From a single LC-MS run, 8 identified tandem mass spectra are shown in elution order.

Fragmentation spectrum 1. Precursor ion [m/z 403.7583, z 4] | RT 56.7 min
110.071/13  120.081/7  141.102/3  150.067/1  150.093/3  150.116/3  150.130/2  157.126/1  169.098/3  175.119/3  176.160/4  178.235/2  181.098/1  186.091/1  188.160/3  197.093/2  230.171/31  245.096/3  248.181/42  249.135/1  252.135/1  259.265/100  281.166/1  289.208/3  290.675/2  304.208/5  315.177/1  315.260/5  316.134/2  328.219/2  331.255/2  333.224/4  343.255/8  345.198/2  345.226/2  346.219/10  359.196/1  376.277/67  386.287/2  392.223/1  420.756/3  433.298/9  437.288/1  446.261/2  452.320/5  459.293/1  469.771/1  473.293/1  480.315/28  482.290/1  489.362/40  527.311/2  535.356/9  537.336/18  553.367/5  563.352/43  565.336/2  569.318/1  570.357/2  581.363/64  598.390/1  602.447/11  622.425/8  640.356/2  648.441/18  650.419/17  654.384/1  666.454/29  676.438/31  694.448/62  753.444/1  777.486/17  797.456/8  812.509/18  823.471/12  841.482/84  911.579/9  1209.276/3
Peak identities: y1 = 376.277; y2 = 489.362; y3 = 602.447; y6++ = 459.293; b1 = 343.255; b2 = 480.315; b3 = 581.363; b4 = 694.448; b5 = 841.482; b6++ = 469.771; b3-H2O = 563.352; b4-H2O = 676.438; b5-CH4SO = 777.486; b5-H2O = 823.471; a1 = 315.260; a2 = 452.320; a3 = 553.367; a4 = 666.454; internal-PA-CO = 141.102; internal-PA = 169.098; internal-M[Oxidation]P = 245.096; internal-M[Oxidation]PA = 316.134; immonium H = 110.071; intact tag = 230.171
Best match: [TMT6plex]-IHTLM[Oxidation]PAIIK[TMT6plex] selected as M+1, probability 0.99
Modifications: a TMT 6/10/11-plex tag on the N-terminus, oxidation on M5 and a TMT 6/10/11-plex tag on K10
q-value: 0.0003

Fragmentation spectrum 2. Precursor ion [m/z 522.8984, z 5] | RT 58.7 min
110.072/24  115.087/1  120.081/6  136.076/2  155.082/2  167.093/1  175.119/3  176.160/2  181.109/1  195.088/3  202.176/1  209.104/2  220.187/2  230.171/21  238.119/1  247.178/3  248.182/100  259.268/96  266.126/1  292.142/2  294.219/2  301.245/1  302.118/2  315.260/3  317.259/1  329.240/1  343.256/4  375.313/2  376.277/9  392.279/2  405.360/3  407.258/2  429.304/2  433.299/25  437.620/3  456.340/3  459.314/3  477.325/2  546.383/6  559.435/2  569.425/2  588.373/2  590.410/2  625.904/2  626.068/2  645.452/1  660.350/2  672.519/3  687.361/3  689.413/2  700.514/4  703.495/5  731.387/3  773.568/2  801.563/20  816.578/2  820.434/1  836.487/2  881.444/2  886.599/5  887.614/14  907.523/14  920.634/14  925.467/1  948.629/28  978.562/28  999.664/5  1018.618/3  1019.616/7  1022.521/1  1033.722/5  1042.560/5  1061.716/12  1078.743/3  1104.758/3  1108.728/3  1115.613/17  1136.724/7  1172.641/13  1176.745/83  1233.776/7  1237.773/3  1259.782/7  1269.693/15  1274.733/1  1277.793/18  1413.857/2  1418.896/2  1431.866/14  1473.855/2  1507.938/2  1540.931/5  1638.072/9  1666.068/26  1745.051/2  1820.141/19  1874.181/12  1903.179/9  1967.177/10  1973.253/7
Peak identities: y1 = 175.119; b1++ = 294.219; b2 = 700.514; b3 = 801.563; b4 = 948.629; b5 = 1061.716; b6 = 1176.745; b7 = 1277.793; b9 = 1431.866; y9-H2O = 1022.521; b3-H2O++ = 392.279; b7-H2O = 1259.782; b9-H2O = 1413.857; a1 = 559.435; a2 = 672.519; a3 = 773.568; a4 = 920.634; a5 = 1033.722; internal-GHA = 266.126; internal-PGH = 292.142; immonium H = 110.072; immonium F = 120.081; intact tag = 230.171
Best match: [TMT6plex]-K[TMT6plex]ITFLDTPGHAAFTTM[Oxidation]RAR selected as M+2, probability 0.98
Modifications: a TMT 6/10/11-plex tag on the N-terminus, a TMT 6/10/11-plex tag on K1 and oxidation on M16
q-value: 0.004

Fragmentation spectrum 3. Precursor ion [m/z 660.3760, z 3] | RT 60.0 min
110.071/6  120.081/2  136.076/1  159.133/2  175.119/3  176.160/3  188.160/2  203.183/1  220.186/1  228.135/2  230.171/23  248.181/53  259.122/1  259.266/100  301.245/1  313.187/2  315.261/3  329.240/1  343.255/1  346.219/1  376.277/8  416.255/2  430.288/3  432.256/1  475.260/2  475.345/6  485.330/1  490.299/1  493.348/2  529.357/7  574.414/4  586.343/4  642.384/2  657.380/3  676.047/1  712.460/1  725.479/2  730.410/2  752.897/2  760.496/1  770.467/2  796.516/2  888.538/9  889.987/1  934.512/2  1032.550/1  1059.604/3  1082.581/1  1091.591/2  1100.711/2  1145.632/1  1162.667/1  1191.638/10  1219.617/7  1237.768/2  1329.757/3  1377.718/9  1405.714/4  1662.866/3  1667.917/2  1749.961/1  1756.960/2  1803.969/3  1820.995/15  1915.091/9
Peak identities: y1 = 376.277; y2 = 475.345; y3 = 574.414; y4 = 760.496; y7 = 1091.591; b1 = 416.255; b3 = 888.538; b5 = 1059.604; b7 = 1405.714; b8++ = 752.897; a7 = 1377.718; intact tag = 230.171
Best match: [TMT6plex]-WK[TMT6plex]DGNC[Carbamidomethyl]WVVK[TMT6plex], probability 0.90
Modifications: a TMT 6/10/11-plex tag on the N-terminus, a TMT 6/10/11-plex tag on K2, carbamidomethylation on C6 and a TMT 6/10/11-plex tag on K10
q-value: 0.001

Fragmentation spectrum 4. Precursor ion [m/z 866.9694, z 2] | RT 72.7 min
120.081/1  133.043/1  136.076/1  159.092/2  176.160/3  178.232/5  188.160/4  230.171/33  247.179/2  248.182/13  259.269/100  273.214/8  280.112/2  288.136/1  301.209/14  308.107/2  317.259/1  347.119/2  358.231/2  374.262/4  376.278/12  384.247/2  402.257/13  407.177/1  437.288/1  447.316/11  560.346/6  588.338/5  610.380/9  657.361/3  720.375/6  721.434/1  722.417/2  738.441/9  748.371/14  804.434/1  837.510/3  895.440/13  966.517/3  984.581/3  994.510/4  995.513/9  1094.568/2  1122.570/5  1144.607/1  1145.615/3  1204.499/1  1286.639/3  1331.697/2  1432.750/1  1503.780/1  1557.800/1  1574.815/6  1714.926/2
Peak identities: y1 = 376.278; y2 = 447.316; y3 = 610.380; y4 = 738.441; y5 = 837.510; y6 = 984.581; y7 = 1144.607; b1 = 301.209; b2 = 402.257; b3 = 588.338; b4 = 748.371; b5 = 895.440; b6 = 994.510; b7 = 1122.570; b2-H2O = 384.247; a1 = 273.214; a2 = 374.262; a3 = 560.346; a4 = 720.375; a6 = 966.517; a7 = 1094.568; internal-C[Carbamidomethyl]FV = 407.177; immonium F = 120.081; immonium C(cam) = 133.043; immonium Y = 136.076; immonium W = 159.092; intact tag = 230.171; b6 M+1 = 995.513; y7 M+1 = 1145.615
Best match: [TMT6plex]-ATWC[Carbamidomethyl]FVQYAK[TMT6plex] selected as M+1, probability 0.99
Modifications: a TMT 6/10/11-plex tag on the N-terminus, carbamidomethylation on C4 and a TMT 6/10/11-plex tag on K10
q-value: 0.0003

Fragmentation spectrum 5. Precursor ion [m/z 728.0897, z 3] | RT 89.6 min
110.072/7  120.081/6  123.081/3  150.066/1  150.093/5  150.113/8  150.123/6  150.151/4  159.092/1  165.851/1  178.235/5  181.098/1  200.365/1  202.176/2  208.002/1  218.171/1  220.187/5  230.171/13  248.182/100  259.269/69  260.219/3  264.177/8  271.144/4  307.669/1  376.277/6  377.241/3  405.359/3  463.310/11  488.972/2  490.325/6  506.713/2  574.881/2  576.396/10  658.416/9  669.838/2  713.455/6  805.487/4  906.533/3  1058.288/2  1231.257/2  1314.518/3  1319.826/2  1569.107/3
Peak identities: y1 = 376.277; y2 = 463.310; y3 = 576.396; y4 = 713.455; b1 = 377.241; b2 = 490.325; b4 = 658.416; b5 = 805.487; b6 = 906.533; immonium H = 110.072; immonium F = 120.081; intact tag = 230.171
Best match: [TMT6plex]-FLPAFTQYGTLHLSK[TMT6plex] selected as M+1, probability 0.99
Modifications: a TMT 6/10/11-plex tag on the N-terminus and a TMT 6/10/11-plex tag on K15
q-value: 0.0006

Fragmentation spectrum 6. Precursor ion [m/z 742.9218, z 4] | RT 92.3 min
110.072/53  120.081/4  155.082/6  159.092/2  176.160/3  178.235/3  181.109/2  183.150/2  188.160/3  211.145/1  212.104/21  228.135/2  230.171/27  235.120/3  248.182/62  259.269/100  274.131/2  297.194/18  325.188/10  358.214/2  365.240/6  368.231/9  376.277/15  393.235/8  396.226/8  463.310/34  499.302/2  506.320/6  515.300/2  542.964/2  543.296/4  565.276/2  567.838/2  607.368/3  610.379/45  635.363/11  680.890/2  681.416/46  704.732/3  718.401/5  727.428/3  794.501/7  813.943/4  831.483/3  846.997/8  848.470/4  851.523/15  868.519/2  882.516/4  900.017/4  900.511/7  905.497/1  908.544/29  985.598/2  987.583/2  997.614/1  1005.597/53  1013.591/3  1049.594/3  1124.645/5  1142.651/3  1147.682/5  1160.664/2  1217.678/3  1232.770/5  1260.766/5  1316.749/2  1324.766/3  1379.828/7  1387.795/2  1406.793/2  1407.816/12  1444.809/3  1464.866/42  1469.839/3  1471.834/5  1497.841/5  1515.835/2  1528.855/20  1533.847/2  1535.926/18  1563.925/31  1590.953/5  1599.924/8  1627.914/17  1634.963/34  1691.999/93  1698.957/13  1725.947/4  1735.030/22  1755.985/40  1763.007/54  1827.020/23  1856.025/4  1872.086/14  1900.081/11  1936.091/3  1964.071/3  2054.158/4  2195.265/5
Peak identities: y1 = 376.277; y2 = 463.310; y3 = 610.379; y4 = 681.416; y5 = 794.501; y6 = 851.523; y7 = 908.544; y8 = 1005.597; y9 = 1142.651; y14 = 1497.841; y8-H2O = 987.583; y9-H2O = 1124.645; y17-H2O = 1827.020; internal-PGG = 212.104; internal-GVA = 228.135; internal-PGGL = 325.188; internal-PGGLA = 396.226; internal-PGGLAF = 543.296; immonium H = 110.072; immonium F = 120.081; intact tag = 230.171
Best match: [TMT6plex]-SRYLEMLSLFGVAGAHPGGLAFSK[TMT6plex] selected as M+2, probability 0.90
Modifications: a TMT 6/10/11-plex tag on the N-terminus and a TMT 6/10/11-plex tag on K24
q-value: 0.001

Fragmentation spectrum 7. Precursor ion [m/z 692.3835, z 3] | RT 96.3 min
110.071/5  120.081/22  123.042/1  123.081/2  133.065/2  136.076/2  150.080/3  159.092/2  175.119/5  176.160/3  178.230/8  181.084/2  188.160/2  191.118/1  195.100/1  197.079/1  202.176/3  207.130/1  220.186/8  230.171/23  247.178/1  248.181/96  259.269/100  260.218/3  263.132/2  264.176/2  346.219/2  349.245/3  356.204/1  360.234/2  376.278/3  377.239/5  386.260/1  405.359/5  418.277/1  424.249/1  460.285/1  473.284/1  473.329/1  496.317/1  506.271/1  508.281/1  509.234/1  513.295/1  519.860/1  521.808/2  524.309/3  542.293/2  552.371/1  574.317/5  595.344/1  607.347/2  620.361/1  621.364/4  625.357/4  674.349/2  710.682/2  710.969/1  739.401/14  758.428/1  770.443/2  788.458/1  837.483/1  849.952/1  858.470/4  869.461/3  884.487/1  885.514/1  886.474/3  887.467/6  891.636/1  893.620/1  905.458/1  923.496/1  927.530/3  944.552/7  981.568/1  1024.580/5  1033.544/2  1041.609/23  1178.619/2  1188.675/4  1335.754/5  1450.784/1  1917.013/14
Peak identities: y1 = 175.119; y4++ = 424.249; y5 = 944.552; y6 = 1041.609; y7 = 1188.675; y8 = 1335.754; b1 = 377.239; b2 = 524.309; b3 = 625.357; b4 = 739.401; b5 = 886.474; b6 = 1033.544; y5-NH3 = 927.530; y6-NH3 = 1024.580; b3-H2O = 607.347; a1 = 349.245; a2 = 496.317; a5 = 858.470; internal-PPK[TMT6plex] = 552.371; internal-PK[TMT6plex]WE = 770.443; immonium F = 120.081; immonium W = 159.092; intact tag = 230.171
Best match: [TMT6plex]-FFTNFFPPK[TMT6plex]WER selected as M+1, probability 0.99
Modifications: a TMT 6/10/11-plex tag on the N-terminus and a TMT 6/10/11-plex tag on K9
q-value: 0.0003

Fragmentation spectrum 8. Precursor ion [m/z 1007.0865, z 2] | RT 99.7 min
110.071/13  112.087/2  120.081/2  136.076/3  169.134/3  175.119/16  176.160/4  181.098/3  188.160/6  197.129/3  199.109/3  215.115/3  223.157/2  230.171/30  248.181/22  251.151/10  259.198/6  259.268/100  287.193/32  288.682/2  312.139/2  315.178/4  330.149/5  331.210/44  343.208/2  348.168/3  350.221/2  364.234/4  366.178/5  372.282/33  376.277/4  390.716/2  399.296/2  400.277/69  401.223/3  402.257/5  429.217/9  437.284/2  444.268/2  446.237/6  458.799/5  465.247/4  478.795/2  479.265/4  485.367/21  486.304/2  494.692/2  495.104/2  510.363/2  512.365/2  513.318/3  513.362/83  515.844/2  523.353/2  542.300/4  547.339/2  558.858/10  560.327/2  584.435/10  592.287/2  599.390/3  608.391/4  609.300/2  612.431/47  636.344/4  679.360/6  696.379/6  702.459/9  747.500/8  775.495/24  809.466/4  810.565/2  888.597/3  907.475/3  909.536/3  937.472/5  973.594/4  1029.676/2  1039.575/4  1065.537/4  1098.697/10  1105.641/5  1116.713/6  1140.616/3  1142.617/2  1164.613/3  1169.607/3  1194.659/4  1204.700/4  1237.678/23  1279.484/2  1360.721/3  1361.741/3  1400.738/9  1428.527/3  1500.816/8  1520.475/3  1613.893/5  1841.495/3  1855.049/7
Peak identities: y1 = 175.119; y3 = 331.210; y4 = 446.237; y6 = 696.379; y7 = 809.466; y9 = 1039.575; y10 = 1140.616; y11 = 1237.678; y12 = 1400.738; b1 = 287.193; b2 = 400.277; b3 = 513.362; b4 = 612.431; b5 = 775.495; b7 = 973.594; y2-NH3 = 215.115; y5-NH3 = 542.300; y6-NH3 = 679.360; a1 = 259.198; a2 = 372.282; a3 = 485.367; a4 = 584.435; a5 = 747.500; internal-PT-H2O = 181.098; internal-PT = 199.109; internal-LH-CO = 223.157; internal-LH = 251.151; internal-PTM-H2O = 312.139; internal-PTM = 330.149; internal-VLH = 350.221; internal-LHL = 364.234; internal-HLD = 366.178; internal-PTMV = 429.217; internal-HLDV = 465.247; internal-LHLD = 479.265; immonium H = 110.071; immonium R-NH3 = 112.087; immonium Y = 136.076; intact tag = 230.171
Best match: [TMT6plex]-GLLVYPTMVLHLDVGR selected as M+1, probability 0.99
Modifications: a TMT 6/10/11-plex tag on the N-terminus
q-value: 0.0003

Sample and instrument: Species: Bacillus subtilis PY79. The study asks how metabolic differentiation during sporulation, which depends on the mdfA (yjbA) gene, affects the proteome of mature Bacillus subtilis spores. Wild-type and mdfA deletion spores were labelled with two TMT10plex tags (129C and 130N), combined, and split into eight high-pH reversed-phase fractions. Sample details: strain: PY79; material: mature spores; extract: high pH reversed-phase peptide fraction; fraction: 8. Protease: trypsin. The instrument used was Orbitrap Fusion.